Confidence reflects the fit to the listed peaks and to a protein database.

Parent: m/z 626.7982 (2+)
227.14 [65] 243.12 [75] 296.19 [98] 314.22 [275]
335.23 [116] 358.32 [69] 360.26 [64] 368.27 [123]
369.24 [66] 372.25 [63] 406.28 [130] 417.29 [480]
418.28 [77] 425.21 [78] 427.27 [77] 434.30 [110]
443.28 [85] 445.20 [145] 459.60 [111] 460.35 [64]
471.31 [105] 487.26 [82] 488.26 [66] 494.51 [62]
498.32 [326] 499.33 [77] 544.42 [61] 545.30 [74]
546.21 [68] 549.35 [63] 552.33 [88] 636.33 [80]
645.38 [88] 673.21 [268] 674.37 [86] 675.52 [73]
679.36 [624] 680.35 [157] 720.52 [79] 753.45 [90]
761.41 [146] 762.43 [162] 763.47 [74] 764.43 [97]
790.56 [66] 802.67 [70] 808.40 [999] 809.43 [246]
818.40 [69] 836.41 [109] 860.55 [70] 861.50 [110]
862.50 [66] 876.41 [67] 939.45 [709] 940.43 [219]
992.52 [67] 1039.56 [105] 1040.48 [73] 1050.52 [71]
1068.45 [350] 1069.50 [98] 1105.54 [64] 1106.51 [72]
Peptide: SPEMEVYGNVK 99%
PTMs: none | Formula: C54H85N13O19S | Calculated monoisotopic mass: 1251.5805 Da | Explained intensity: 58% | Bonds covered: 8 of 10 | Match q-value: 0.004 | Protein match: Major outer membrane protein (B9G79_16175, A0A1Z3NBZ9) | Location: 205-215 | Taxon: Bdellovibrio bacteriovorus | Observed mass: 1251.582 Da | Peptide ends: one end was not made by the enzyme
Fragment annotation:
227.14 [65] [?] 243.12 [75] [?] 296.19 [98] [b3-H2O] 314.22 [275] [b3]
335.23 [116] [?] 358.32 [69] [?] 360.26 [64] [y3] 368.27 [123] [?]
369.24 [66] [?] 372.25 [63] [?] 406.28 [130] [?] 417.29 [480] [y4]
418.28 [77] [y4 iso1] 425.21 [78] [?] 427.27 [77] [b4-H2O] 434.30 [110] [?]
443.28 [85] [?] 445.20 [145] [b4] 459.60 [111] [?] 460.35 [64] [?]
471.31 [105] [?] 487.26 [82] [?] 488.26 [66] [?] 494.51 [62] [?]
498.32 [326] [?] 499.33 [77] [?] 544.42 [61] [?] 545.30 [74] [?]
546.21 [68] [?] 549.35 [63] [?] 552.33 [88] [?] 636.33 [80] [?]
645.38 [88] [?] 673.21 [268] [b6] 674.37 [86] [b6 iso1] 675.52 [73] [?]
679.36 [624] [y6] 680.35 [157] [y6 iso1] 720.52 [79] [?] 753.45 [90] [?]
761.41 [146] [?] 762.43 [162] [?] 763.47 [74] [?] 764.43 [97] [?]
790.56 [66] [?] 802.67 [70] [?] 808.40 [999] [y7] 809.43 [246] [y7 iso1]
818.40 [69] [b7-H2O] 836.41 [109] [b7] 860.55 [70] [?] 861.50 [110] [?]
862.50 [66] [?] 876.41 [67] [?] 939.45 [709] [y8] 940.43 [219] [y8 iso1]
992.52 [67] [?] 1039.56 [105] [?] 1040.48 [73] [?] 1050.52 [71] [y9-H2O]
1068.45 [350] [y9] 1069.50 [98] [y9 iso1] 1105.54 [64] [?] 1106.51 [72] [b10]

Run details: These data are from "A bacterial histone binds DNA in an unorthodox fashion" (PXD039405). The study tests whether the histone-fold protein Bd0055 is an abundant chromatin component in the predatory bacterium Bdellovibrio bacteriovorus. Label-free proteomics was done on whole cell extracts of attack-phase cells and on sucrose-gradient fractions (soluble top fraction versus nucleoid fraction) to measure protein abundance and nucleoid enrichment. This deposit holds whole cell extract runs and top-fraction runs, each in duplicate. Sample conditions: organism: Bdellovibrio bacteriovorus; material: cells; extract: sucrose gradient top fraction (soluble cytosolic proteins); method: LTQ Orbitrap Velos, CID, 120 min stepped gradient. Digest: trypsin. MS2 fragmentation method: CID. MS2 resolution: low (0.5 m/z tolerance).